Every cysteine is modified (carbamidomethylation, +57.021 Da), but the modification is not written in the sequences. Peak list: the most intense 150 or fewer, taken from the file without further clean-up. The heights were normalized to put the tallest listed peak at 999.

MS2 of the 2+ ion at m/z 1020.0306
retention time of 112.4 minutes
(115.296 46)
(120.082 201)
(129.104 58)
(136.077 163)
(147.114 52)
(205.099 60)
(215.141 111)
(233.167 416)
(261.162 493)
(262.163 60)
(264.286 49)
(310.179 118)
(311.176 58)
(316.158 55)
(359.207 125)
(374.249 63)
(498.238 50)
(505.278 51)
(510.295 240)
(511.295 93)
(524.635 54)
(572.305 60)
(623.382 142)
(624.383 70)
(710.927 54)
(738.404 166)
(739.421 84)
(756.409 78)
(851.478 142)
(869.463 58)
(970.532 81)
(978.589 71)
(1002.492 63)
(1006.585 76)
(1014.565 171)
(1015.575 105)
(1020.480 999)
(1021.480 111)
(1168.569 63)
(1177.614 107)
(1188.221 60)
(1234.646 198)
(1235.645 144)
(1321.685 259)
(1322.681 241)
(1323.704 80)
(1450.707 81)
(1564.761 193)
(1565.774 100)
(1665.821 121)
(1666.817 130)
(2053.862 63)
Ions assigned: 147.114 [y1]; 310.179 [y2]; 510.295 [y4]; 623.382 [y5]; 738.404 [y6]; 851.478 [y7]; 1014.565 [y8]; 1177.614 [y9]; 1234.646 [y10]; 1321.685 [y11]; 1450.707 [y12]; 1564.761 [y13]; 1665.821 [y14]; 261.162 [b2]; 374.249 [b3]; 129.104 [y1-H2O]; 572.305 [b5-NH3]; 233.167 [a2]; 215.141 [internal LT]; 120.082 [imm F]; 136.077 [imm Y]; 262.163 [b2 isotope]; 511.295 [y4 isotope]; 624.383 [y5 isotope]; 1015.575 [y8 isotope]; 1235.645 [y10 isotope]; 1322.681 [y11 isotope]; 1565.774 [y13 isotope]; 1666.817 [y14 isotope]
Top candidate: LFLTNESGYYLDISLYK (0.50); or LFITNESGYYLDISLYK (0.50)
These differ only by I and L, which have the same mass.

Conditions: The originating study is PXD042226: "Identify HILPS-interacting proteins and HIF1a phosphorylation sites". Origin (species): Homo sapiens. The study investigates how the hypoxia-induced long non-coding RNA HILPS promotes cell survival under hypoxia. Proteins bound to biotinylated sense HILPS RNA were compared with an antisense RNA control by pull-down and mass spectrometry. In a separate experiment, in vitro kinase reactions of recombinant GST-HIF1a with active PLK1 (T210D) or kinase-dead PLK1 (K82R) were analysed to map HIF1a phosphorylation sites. Sample details: material: RNA pull-down eluate; treatment: bait: biotinylated antisense HILPS RNA (control). Peptides were produced with trypsin as the protease. Recorded with HCD fragmentation (instrument: Q Exactive).